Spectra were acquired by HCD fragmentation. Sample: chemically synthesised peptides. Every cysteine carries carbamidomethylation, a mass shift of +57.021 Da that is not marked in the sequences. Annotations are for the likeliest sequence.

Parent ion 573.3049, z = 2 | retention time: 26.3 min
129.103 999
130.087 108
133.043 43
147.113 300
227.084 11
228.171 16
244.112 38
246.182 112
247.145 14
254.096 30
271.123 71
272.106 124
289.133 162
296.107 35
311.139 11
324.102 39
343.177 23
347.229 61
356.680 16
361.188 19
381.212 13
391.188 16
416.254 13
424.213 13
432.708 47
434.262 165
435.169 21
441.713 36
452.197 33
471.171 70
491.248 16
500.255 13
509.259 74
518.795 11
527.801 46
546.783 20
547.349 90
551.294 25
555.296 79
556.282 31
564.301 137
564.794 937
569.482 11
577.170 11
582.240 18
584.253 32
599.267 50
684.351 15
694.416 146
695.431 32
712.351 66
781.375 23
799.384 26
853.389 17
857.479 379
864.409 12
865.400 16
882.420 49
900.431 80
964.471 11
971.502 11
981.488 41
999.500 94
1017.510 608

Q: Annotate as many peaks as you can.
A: 147.113 is y1 +K, 246.182 is y2 +V, 347.229 is y3 +T, 434.262 is y4 +S, 547.349 is y5 +I, 694.416 is y6 +F, 857.479 is y7 +Y, 1017.510 is y8 +C, 509.259 is y8^2+, 289.133 is b2 +KC, 452.197 is b3 +Y, 599.267 is b4 +F, 712.351 is b5 +I, 356.680 is b5^2+, 799.384 is b6 +S, 900.431 is b7 +T, 999.500 is b8 +V, 500.255 is b8^2+, 129.103 is y1-18, 130.087 is y1-17, 228.171 is y2-18, 416.254 is y4-18, 271.123 is b2-18, 272.106 is b2-17, 435.169 is b3-17, 582.240 is b4-17, 781.375 is b6-18, 391.188 is b6-18^2+, 882.420 is b7-18, 441.713 is b7-18^2+, 981.488 is b8-18, 491.248 is b8-18^2+, 684.351 is a5, 971.502 is a8, 564.301 is precursor-18^2+, 564.794 is precursor-17^2+, 296.107 is internal CY-28, 311.139 is internal YF, 324.102 is internal CY, 471.171 is internal CYF, 584.253 is internal CYFI, 133.043 is imm. C(cam)

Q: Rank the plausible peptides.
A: KCYFISTVK (prob. 99%)

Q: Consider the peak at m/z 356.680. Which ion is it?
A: m/z 356.680 is due to b5^2+, that is, the first 5 residues (KCYFI), charge 2+.

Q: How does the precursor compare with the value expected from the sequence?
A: +0.2 ppm, based on a calculated m/z of 573.3048.

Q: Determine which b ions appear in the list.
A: b2, b3, b4, b5, b6, b7 and b8.